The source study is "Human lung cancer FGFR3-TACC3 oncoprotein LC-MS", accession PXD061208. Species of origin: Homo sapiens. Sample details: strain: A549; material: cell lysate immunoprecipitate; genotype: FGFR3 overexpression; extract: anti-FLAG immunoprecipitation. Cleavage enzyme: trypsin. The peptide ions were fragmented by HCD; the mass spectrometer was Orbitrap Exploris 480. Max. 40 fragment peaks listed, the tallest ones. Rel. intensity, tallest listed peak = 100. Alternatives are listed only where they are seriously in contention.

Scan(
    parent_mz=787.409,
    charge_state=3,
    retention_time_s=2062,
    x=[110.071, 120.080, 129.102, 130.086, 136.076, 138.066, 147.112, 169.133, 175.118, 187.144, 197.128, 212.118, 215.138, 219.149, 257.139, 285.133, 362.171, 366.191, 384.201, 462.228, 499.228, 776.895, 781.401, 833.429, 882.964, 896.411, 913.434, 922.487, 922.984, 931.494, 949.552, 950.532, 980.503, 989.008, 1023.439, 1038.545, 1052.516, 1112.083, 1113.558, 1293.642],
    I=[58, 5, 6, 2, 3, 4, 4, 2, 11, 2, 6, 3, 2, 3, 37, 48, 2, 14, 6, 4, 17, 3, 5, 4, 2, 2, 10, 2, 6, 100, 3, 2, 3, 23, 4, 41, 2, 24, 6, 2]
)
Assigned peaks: 175.118: y(1) +R, 462.228: y(4) +TGE, 913.434: y(8), 776.895: y(13)²⁺, 833.429: y(14)²⁺ +L, 882.964: y(15)²⁺ +V, 931.494: y(16)²⁺ +P, 989.008: y(17)²⁺ +D, 1038.545: y(18)²⁺ +V, 1112.083: y(19)²⁺ +F, 285.133: b(2) +HF, 384.201: b(3) +V, 499.228: b(4) +D, 896.411: y(8)-NH3, 1052.516: y(9)-NH3, 1293.642: y(11)-NH3, 922.984: y(16)-NH3²⁺, 980.503: y(17)-NH3²⁺, 366.191: b(3)-H2O, 257.139: a(2), 781.401: parent-H2O³⁺, 169.133: int. PV-CO, 197.128: int. PV, 362.171: int. FVD, 110.071: imm. H, 120.080: imm. F
Sequences that fit: {"HFVDPVLNQLQRPPQETGER": "confident"}
Modified residues: none
Elemental formula: C103H162N32O32
Calculated monoisotopic mass: 2359.2033 Da
Protein: Probable JmjC domain-containing histone demethylation protein 2C (JMJD1C, Q15652)
Observed mass: 2359.205 Da
Order not fixed by the main ion series: N8-R12, P13-E16, T17-E19